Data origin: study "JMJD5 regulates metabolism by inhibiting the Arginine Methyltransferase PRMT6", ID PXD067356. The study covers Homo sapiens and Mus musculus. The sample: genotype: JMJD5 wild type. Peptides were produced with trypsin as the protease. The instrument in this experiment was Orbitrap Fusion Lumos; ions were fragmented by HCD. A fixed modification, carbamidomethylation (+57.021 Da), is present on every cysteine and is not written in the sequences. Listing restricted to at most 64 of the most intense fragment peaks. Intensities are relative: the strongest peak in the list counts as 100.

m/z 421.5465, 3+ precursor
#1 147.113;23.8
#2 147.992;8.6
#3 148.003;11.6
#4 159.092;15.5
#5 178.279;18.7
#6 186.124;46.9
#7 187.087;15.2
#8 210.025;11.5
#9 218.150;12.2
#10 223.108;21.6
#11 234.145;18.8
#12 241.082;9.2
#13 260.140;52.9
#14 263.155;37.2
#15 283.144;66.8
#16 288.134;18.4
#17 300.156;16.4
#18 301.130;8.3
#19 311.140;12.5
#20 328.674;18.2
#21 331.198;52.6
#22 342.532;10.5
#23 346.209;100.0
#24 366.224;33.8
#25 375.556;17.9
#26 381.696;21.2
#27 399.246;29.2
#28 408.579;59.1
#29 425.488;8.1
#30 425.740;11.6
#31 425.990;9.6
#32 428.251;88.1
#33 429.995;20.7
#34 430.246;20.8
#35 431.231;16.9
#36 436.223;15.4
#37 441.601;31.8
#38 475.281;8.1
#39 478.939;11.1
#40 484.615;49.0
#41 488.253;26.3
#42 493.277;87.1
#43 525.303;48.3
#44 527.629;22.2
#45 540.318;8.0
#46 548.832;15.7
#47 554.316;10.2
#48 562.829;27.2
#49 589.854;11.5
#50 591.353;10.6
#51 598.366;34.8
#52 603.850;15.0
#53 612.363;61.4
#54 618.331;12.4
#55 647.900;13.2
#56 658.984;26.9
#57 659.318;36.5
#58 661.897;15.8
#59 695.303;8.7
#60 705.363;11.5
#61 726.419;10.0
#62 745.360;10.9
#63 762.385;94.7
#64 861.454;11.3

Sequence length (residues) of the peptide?
Length: 11 residues.

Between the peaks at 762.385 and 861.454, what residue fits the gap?
The distance between the peaks is 99.069, which fits the residue mass of valine (V), 99.068.

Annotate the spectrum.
[(147.113, "y(1) +K"), (618.331, "y(5)"), (705.363, "y(6) +S"), (762.385, "y(7) +G"), (381.696, "y(7)^2+"), (861.454, "y(8) +V"), (431.231, "y(8)^2+"), (488.253, "y(9)^2+ +N"), (288.134, "b(2) +TW"), (399.246, "y(3)-H2O"), (745.360, "y(7)-NH3"), (260.140, "a(2)"), (159.092, "W immonium")]

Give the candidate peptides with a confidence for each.
TWNVGSSNRNK
Confidence in the match: 99%

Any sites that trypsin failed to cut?
No cut occurred after R9, so the count is 1.

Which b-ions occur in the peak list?
b2.